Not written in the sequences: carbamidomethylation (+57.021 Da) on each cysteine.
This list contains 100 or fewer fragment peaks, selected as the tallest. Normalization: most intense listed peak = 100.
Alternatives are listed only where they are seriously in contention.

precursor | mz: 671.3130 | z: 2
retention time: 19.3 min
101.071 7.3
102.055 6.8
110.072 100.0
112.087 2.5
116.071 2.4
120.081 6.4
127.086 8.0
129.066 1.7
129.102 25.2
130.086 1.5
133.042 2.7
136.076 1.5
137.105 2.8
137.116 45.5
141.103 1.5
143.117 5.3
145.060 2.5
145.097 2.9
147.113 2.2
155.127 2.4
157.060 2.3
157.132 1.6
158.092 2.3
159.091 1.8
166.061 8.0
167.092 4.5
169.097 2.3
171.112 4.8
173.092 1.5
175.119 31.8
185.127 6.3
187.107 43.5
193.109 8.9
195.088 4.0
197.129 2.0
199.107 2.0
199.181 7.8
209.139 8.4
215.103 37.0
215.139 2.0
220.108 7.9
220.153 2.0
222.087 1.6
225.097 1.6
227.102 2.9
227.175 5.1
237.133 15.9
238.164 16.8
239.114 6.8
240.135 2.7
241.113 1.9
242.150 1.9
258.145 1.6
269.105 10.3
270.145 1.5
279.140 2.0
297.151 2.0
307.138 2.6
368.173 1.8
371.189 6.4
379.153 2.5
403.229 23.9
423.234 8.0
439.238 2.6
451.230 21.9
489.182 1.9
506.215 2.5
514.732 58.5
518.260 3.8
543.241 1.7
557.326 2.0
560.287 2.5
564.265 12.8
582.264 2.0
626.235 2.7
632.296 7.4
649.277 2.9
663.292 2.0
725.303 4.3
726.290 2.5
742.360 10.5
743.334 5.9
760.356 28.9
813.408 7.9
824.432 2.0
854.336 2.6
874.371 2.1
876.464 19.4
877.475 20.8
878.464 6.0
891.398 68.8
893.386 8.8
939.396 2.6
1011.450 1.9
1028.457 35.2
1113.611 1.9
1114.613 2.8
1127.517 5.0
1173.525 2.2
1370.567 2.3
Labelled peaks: y1 +R at 175.119, y3 +VE at 403.229, y4 +D at 518.260, y5 +N at 632.296, y6 +Q at 760.356, y7 +M at 891.398, y8 +H at 1028.457, y8^2 at 514.732, y9 +V at 1127.517, y9^2 at 564.265, b2 +DV at 215.103, b4 +VH at 451.230, b5 +M at 582.264, b8 +QND at 939.396, y1-17 at 158.092, y6-17 at 743.334, y7-17 at 874.371, y8-17^2 at 506.215, a2 at 187.107, a4 at 423.234, internal VH-28 at 209.139, internal VH at 237.133, internal HM-28 at 241.113, internal HM at 269.105, internal VHM at 368.173, immonium Q at 101.071, immonium E at 102.055, immonium H at 110.072, immonium R-17 at 112.087
Matches:
* DVVHMQNDVER [99%]
Share of listed intensity explained: 61%
Protein: Lysine-specific demethylase PHF2 (PHF2, O75151)
Species: Homo sapiens

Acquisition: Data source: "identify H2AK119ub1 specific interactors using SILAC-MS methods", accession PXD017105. The sample material stems from Homo sapiens. Experimental condition: strain: HEK293T; material: nuclear extract pull-down; extract: mononucleosome pull-down, in-gel digest; bait: H2AK119ub1 mononucleosome and unmodified H2A mononucleosome mixed. Protein digestion was performed with trypsin. The peptide ions were fragmented by HCD; the mass spectrometer was Q Exactive.